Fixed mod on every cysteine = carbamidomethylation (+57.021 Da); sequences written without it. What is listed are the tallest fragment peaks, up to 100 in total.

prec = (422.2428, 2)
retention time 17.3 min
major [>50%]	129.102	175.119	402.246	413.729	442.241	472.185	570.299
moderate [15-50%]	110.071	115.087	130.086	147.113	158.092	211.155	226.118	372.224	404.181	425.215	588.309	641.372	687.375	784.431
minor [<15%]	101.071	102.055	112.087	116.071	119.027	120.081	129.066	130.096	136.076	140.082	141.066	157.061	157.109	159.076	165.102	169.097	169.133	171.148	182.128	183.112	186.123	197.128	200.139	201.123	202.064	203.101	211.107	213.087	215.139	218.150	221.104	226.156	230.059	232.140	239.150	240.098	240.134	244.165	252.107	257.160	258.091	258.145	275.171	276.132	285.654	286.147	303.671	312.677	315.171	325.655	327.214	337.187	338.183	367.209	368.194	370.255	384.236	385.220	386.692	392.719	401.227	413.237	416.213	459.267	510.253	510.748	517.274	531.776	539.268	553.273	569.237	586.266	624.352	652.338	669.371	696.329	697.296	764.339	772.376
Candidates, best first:
1. RVADQVR	0.99
Share of listed intensity explained: 48%
Bond coverage: 6 of 6
Observed mass: 842.471 Da
Order not fixed by the main ion series: none
Assignments:
mz,ion
101.071,imm(Q)
112.087,imm(R-NH3)
157.109,y1-H2O
158.092,y1-NH3
175.119,y1
239.150,b2-NH3
257.160,y2-NH3
285.654,b5++
286.147,y5-NH3++
327.214,b3
384.236,y3-H2O
385.220,y3-NH3
402.246,y3
413.237,parent-H2O++
413.729,parent-NH3++
425.215,b4-NH3
442.241,b4
517.274,y4
553.273,b5-NH3
570.299,b5
588.309,y5
641.372,a6
652.338,b6-NH3
669.371,b6
687.375,y6

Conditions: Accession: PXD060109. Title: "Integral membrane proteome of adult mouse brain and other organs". Sample: Mus musculus. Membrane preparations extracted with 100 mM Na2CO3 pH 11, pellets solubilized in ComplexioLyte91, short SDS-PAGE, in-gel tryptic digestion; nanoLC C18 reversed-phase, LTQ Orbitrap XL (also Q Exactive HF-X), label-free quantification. The sample: genotype: wild type; material: intestine; extract: integral membrane fraction (carbonate-extracted); time: adult. Peptides were produced with trypsin as the protease.